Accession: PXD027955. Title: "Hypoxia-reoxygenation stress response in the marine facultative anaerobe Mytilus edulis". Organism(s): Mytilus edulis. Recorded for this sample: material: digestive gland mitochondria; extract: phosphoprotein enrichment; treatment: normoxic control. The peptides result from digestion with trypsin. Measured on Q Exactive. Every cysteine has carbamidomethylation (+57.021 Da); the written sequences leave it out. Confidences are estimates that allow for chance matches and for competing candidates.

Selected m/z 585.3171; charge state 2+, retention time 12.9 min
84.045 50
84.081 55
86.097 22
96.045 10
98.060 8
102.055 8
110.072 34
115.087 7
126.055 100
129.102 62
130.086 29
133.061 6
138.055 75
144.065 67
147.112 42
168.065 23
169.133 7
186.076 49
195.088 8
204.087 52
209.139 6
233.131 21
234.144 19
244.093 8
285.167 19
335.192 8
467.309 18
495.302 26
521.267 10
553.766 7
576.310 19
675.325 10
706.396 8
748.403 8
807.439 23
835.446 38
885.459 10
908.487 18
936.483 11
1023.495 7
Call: GARPLPGGETSK
Estimated confidence: very high
Monoisotopic mass: 1168.6200 Da | Intensity explained: 50% | Bonds covered: 6 of 11 | From protein: Staphylococcal nuclease domain-containing protein 1 (MEDL_57875, A0A8S3UID9) | Residues: 512-523
Peak identities:
- y1-H2O, 129.102
- immonium K-NH3, 84.081
- immonium E-H2O, 84.045
- y1, 147.112
- b9, 835.446
- y1-NH3, 130.086
- b5, 495.302
- a9, 807.439
- immonium L/I, 86.097
- precursor-H2O 2+, 576.310
- b3, 285.167
- y2, 234.144
- a10, 908.487
- a5, 467.309
- b10, 936.483
- y7, 675.325
- y9, 885.459
- y3, 335.192
- b8, 706.396
- internal-GGE, 244.093
- immonium E, 102.055